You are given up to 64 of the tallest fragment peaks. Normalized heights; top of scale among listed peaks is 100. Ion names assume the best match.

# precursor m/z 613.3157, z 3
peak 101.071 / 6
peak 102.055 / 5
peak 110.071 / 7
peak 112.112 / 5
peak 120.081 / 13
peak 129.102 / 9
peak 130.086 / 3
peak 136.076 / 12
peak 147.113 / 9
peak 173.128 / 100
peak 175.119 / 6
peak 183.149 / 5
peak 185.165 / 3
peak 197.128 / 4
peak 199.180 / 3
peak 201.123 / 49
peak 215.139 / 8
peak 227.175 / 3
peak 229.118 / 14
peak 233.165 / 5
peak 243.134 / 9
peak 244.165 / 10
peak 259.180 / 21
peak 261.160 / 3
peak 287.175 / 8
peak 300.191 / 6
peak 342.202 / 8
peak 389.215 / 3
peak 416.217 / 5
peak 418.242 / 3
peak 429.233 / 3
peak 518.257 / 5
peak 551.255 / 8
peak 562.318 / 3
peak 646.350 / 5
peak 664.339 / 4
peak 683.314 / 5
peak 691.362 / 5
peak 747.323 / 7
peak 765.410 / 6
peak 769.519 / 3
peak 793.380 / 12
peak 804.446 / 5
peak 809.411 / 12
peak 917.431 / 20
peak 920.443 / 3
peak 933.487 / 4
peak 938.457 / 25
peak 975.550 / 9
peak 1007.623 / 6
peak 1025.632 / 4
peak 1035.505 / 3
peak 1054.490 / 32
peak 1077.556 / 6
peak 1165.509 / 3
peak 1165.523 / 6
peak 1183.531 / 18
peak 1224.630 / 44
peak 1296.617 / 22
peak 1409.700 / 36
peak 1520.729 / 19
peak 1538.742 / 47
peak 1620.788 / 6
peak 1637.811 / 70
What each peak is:
y1 +K: 147.11
y3 +NQ: 389.22
y4 +E: 518.26
y6 +ND: 747.32
y8 +GL: 917.43
y9 +H: 1054.49
y10 +E: 1183.53
y11 +I: 1296.62
y12 +I: 1409.70
y13 +E: 1538.74
y14 +V: 1637.81
b2 +SL: 201.12
b3 +V: 300.19
b4 +E: 429.23
y1-H2O: 129.10
y1-NH3: 130.09
y10-H2O: 1165.52
y13-H2O: 1520.73
y14-NH3: 1620.79
a2: 173.13
int II-CO: 199.18
int EI-CO: 215.14
int II: 227.18
int VE: 229.12
int EI: 243.13
int LVE: 342.20
immonium Q: 101.07
immonium E: 102.06
immonium H: 110.07
Top candidate: SLVEIIEHGLNDENQK
Confidence: very high, 99%
Also possible: n/a
Mods: none; Elemental formula: C78H128N22O29; Calculated monoisotopic mass: 1836.9218 Da; Backbone bonds with an ion: 11 of 15; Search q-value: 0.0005

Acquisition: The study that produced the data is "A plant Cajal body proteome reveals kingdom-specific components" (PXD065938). Organism: Nicotiana benthamiana. The study isolates plant Cajal bodies from Nicotiana benthamiana leaves by fluorescence-activated nuclei and particle sorting of coilin-GFP-labelled particles and profiles them by label-free proteomics against nuclear input and negative-control samples. TurboID proximity labelling with Cajal body proteins as baits, against free TurboID, complements the isolated proteome. The deposited runs are search-engine peak list partitions, each pooling spectra from all samples of one experiment. Sample conditions: material: leaf nuclear fractions and isolated Cajal bodies; extract: fluorescence-activated sorted nuclei and particles, crosslink reversed; method: label-free, Orbitrap Exploris 480, top20 HCD; pooled peak list. Proteins were digested with trypsin. Multiply charged fragments may be listed at their singly charged m/z, since the data were charge-deconvoluted.